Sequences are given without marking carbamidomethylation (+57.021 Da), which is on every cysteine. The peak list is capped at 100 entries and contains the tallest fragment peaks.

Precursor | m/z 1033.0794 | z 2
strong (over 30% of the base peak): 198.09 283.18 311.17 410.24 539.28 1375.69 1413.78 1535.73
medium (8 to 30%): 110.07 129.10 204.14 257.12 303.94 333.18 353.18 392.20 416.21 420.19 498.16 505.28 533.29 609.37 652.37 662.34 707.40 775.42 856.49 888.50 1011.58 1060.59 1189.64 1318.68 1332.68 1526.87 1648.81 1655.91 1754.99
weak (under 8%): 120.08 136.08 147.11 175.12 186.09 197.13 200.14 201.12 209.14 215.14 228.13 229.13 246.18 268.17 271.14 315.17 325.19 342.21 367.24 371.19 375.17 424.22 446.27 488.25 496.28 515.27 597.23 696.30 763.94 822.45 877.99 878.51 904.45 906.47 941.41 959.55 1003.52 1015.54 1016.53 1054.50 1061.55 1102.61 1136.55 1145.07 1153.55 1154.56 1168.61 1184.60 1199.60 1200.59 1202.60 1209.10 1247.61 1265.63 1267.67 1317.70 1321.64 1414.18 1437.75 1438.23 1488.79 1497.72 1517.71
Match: [Carbamyl]-PGIVELPTLEELKVEEVK [0.40]
Assigned peaks: y1-H2O 129.10, y1 147.11, b2 198.09, y2 246.18, a3 283.18, b3 311.17, int. IVE 342.21, b4 410.24, b5 539.28, b6 652.37, y12 2+ 707.40, y13 2+ 763.94, y15 2+ 877.99, y9 1102.61, y12 1413.78, y13 1526.87, y14 1655.91, y15 1754.99

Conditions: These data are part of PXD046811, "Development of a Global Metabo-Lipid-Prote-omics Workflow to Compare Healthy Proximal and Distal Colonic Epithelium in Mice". This one is from Mus musculus. Sample conditions: genotype: wild type; health: healthy. Proteolysis was carried out with trypsin. Acquisition details: instrument Q Exactive HF-X, fragmentation HCD.